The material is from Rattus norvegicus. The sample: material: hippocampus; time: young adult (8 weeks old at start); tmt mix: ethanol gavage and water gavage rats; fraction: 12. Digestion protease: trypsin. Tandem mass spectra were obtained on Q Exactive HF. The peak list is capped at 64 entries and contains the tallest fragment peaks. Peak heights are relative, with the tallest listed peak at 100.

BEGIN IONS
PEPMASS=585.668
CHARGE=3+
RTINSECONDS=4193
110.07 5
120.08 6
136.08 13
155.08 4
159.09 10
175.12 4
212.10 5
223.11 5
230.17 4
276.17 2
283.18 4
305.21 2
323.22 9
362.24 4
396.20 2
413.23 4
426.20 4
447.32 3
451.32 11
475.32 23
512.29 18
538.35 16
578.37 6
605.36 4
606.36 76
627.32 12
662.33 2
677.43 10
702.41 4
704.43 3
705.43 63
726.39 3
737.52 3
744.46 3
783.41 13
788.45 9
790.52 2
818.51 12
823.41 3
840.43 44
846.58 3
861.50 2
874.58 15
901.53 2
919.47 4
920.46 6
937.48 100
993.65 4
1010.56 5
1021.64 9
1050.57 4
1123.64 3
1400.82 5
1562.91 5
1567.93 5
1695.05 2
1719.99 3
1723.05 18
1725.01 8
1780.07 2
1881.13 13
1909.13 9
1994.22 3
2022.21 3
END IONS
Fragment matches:
175.12,y1
276.17,y2
413.23,y3
512.29,y4
627.32,y5
726.39,y6
783.41,y7
840.43,y8
937.48,y9
1050.57,y10
362.24,b1
475.32,b2
606.36,b3
705.43,b4
818.51,b5
396.20,y3-NH3
823.41,y8-NH3
919.47,y9-H2O
920.46,y9-NH3
447.32,a2
578.37,a3
677.43,a4
790.52,a5
155.08,internal PG
212.10,internal PGG
426.20,internal PGGVD
110.07,Imm-H
305.21,cleaved tag
Sequence: (tmtpro)-GLMVLPGGVDVHTR
Reliability: near certain
Also possible: n/a
Mods: a TMTpro tag on the N-terminus
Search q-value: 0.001
Source protein: Dihydropyrimidinase-related protein 4 (Dpysl4, Q62951)
Residues: 54-67
Neutral mass: 1753.982 Da
Peptide ends: one end was not made by the enzyme
Order taken from the database: none